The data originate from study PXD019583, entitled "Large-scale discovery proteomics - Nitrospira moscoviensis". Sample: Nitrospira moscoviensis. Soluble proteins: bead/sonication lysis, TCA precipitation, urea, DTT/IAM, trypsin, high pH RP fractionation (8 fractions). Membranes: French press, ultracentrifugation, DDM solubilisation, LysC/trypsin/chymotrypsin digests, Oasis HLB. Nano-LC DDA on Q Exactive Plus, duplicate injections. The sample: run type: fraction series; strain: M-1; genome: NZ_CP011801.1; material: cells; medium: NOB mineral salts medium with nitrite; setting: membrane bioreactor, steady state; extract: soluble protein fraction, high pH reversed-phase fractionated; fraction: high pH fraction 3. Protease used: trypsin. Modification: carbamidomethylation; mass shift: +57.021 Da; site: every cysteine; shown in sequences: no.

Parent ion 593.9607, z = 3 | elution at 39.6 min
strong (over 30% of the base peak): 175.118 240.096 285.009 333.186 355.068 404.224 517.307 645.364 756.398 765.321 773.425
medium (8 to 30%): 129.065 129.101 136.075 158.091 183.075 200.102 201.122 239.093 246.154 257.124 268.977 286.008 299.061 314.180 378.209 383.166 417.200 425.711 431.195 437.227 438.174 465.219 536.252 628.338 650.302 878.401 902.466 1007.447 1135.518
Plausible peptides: {"AQQHANDLEQQLASAR": 0.99}
Modified residues: none; Formula: C72H118N26O27; Calculated mass: 1778.8660 Da; Intensity explained: 69%; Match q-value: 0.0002; Organism: Nitrospira moscoviensis; Stretches of unproven order: A1-Q2, Q3-H4
Identified fragments: 158.09 y1-NH3 | 175.12 y1 | 183.08 b2-NH3 | 200.10 b2 | 246.15 y2 | 257.12 int(QQ) | 314.18 y6-H2O(2+) | 333.19 y3 | 378.21 y7-H2O(2+) | 383.17 b7(2+) | 404.22 y4 | 431.20 b8-NH3(2+) | 437.23 a4 | 438.17 int(HAND) | 465.22 b4 | 517.31 y5 | 536.25 b5 | 628.34 y6-NH3 | 645.36 y6 | 650.30 b6 | 756.40 y7-NH3 | 765.32 b7 | 773.43 y7 | 878.40 b8 | 902.47 y8 | 1007.45 b9 | 1135.52 b10